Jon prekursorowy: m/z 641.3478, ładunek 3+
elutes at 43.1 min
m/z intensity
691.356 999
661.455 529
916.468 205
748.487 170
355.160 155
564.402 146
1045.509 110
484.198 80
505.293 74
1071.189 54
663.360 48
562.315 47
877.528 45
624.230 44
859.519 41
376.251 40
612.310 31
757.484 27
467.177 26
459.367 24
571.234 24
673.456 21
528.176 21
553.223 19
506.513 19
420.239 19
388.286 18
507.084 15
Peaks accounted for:
| m/z | ion |
|---|---|
| 564.402 | y2 +LK[+304.2071] |
| 661.455 | y3 +P |
| 748.487 | y4 +S |
| 877.528 | y5 +E |
| 376.251 | b1 +[+304.2071]-A |
| 505.293 | b2 +E |
| 562.315 | b3 +G |
| 691.356 | b4 +E |
| 916.468 | b6 +PQ |
| 1045.509 | b7 +E |
| 859.519 | y5-H2O |
| 663.360 | a4 |
| 355.160 | int. EPQ |
| 571.234 | int. PQEES |
Candidate: [+304.2071]-AEGEPQEESPLK[+304.2071] 99%
PTMs: a TMTpro tag on the N-terminus and a TMTpro tag on K12
Calculated monoisotopic mass: 1921.0290 Da
Mass error: -3.8 ppm
Intensity explained: 86%
Cleavages seen: 9 of 11
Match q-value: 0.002
Protein's organism: Homo sapiens
Precursor neutral mass: 1921.022 Da

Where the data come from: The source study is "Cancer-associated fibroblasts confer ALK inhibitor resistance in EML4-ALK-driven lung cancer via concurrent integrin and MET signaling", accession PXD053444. Taxonomy: Homo sapiens. The sample: run type: fraction series; extract: whole proteome (no phospho-enrichment); tmt channels: vehicle (DMSO) or ALK inhibitor (AL1), monoculture or coculture with fibroblasts, 4 replicates each; fraction: 04. Proteolysis was carried out with trypsin. The instrument was Q Exactive.